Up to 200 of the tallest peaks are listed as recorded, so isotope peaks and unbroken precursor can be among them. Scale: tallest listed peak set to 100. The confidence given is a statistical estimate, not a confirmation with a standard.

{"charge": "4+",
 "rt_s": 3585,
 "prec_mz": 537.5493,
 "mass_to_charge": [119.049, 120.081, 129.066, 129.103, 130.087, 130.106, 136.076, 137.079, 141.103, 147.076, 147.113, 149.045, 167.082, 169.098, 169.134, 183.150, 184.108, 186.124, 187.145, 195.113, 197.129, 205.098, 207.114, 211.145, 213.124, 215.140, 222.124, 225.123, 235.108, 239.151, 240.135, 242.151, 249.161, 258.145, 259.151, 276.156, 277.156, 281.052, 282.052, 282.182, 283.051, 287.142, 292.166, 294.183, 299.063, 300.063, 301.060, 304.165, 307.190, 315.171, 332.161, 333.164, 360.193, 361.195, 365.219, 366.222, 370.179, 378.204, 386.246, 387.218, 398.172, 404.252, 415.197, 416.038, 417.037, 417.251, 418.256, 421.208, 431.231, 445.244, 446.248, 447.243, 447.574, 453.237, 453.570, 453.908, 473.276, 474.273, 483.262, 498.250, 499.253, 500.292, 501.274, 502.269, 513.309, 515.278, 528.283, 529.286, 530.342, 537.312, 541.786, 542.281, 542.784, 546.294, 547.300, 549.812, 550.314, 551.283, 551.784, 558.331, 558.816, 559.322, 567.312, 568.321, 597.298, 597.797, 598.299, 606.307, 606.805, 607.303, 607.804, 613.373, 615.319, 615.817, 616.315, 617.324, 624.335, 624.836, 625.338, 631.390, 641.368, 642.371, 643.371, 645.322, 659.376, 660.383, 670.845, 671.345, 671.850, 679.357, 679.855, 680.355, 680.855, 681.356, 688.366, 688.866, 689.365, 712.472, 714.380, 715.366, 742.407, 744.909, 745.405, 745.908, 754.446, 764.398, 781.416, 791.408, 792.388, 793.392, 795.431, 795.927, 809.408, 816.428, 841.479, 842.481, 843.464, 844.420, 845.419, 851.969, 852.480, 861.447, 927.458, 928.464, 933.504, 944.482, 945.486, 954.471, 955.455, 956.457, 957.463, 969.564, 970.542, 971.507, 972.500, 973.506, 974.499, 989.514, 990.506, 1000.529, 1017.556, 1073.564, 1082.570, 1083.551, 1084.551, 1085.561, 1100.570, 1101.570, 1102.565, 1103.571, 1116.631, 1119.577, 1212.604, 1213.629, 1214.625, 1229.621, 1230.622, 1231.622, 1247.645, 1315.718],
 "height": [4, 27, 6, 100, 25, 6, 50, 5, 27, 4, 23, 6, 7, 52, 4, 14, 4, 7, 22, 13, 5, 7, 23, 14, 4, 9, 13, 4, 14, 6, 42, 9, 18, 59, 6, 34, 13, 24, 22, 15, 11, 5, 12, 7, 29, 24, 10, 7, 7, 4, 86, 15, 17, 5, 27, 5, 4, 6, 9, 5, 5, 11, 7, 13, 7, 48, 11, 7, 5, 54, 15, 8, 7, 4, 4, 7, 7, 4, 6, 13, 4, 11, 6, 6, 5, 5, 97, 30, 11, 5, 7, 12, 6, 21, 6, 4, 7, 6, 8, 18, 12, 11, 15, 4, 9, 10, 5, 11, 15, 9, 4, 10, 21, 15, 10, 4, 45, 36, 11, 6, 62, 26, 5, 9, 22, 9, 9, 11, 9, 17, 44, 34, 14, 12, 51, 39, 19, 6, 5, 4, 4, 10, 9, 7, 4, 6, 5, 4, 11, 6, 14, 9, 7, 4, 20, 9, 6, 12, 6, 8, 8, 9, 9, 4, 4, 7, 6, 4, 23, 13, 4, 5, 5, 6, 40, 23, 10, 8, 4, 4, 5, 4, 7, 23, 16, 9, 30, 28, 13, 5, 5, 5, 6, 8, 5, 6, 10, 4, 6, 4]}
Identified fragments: imm. F = 120.081, y1-H2O = 129.103, y1-NH3 = 130.087, y1-H2O isotope = 130.106, imm. Y = 136.076, imm. Y isotope = 137.079, y1 = 147.113, a2 = 183.150, b2 = 211.145, y2-H2O = 258.145, y2-H2O isotope = 259.151, y2 = 276.156, b3 = 282.182, PAY internal = 332.161, PAY internal isotope = 333.164, YLT-H2O internal = 360.193, YLT-H2O internal isotope = 361.195, YLT internal = 378.204, MVR internal = 387.218, y3 = 404.252, a4 = 417.251, a4 isotope = 418.256, YKE internal = 421.208, y6^2+ = 431.231, b4 = 445.244, b4 isotope = 446.248, QMVR internal = 515.278, PAYLT internal = 546.294, PAYLT internal isotope = 547.300, y8-H2O^2+ = 549.812, VRFF internal = 550.314, b5 = 558.331, y8^2+ = 558.816, y8^2+ isotope = 559.322, y4 = 567.312, y4 isotope = 568.321, y9^2+ = 624.335, y9^2+ isotope = 624.836, y9^2+ 2nd isotope = 625.338, b6-H2O = 641.368, b6-H2O isotope = 642.371, b6-H2O 2nd isotope = 643.371, b6 = 659.376, b6 isotope = 660.383, y10-H2O^2+ = 679.357, y10-NH3^2+ = 679.855, y10-NH3^2+ isotope = 680.355, y10-NH3^2+ 2nd isotope = 680.855, y10-NH3^2+ 3rd isotope = 681.356, y10^2+ = 688.366, y10^2+ isotope = 688.866, y10^2+ 2nd isotope = 689.365, y5 = 714.380, y11^2+ = 744.909, y11^2+ isotope = 745.405, y11^2+ 2nd isotope = 745.908, b7-H2O = 754.446, y12^2+ = 795.431, y12^2+ isotope = 795.927, y13-NH3^2+ = 843.464, y6-NH3 = 844.420, y6-NH3 isotope = 845.419, y13^2+ = 851.969, y6 = 861.447, y14^2+ = 933.504, y7-NH3 = 1000.529, y7 = 1017.556, y8 = 1116.631
Peptide call: LPAYLTIQMVRFFYKEK - 99%
Theoretical neutral mass: 2146.1649 Da
Error: +1.5 ppm
Intensity explained: 48%
Backbone bonds with an ion: 15 of 16
Protein match: Ubiquitin carboxyl-terminal hydrolase 14 (USP14, P54578)
Position in protein: 320-336
Species: Homo sapiens
Neutral mass: 2146.168 Da
Order not shown by the fragments: L1-P2

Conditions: The biological material was derived from Homo sapiens. The sample was digested using trypsin. Method used for fragmentation: HCD.